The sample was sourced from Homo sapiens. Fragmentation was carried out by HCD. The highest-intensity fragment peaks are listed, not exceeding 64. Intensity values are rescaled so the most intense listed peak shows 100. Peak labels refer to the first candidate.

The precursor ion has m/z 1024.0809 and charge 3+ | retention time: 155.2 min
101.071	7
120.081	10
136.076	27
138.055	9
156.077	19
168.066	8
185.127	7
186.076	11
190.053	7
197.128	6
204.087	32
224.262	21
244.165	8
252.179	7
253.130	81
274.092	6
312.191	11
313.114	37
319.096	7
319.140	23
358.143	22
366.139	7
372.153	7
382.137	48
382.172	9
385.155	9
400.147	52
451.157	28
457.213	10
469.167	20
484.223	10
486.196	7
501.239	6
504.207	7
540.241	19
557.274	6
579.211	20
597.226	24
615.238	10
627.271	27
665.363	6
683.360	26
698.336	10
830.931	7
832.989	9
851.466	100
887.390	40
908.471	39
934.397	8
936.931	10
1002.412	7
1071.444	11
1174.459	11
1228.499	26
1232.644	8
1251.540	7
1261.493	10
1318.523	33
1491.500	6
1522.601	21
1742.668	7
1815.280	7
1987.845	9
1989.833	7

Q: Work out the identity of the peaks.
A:
Imm-Q	101.071
Imm-F	120.081
Imm-Y	136.076
y1	156.077
y2	253.130
b4	313.114
PME internal	358.143
a5	372.153
b5-H2O	382.137
y3	382.172
b5	400.147
PMEV internal	457.213
b6-H2O	469.167
y5	540.241
b7-H2O	597.226
b7	615.238
y6	627.271
y8	887.390
y9	1002.412
b11	1071.444
y11	1174.459
y23^2	1228.499
y12	1261.493
y13	1318.523
y15	1522.601
y17	1742.668

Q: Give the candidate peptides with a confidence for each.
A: {"(pyro)-QGSGSSQPMEVQEGYGFGSGDDPYSSAEPH": "99%"}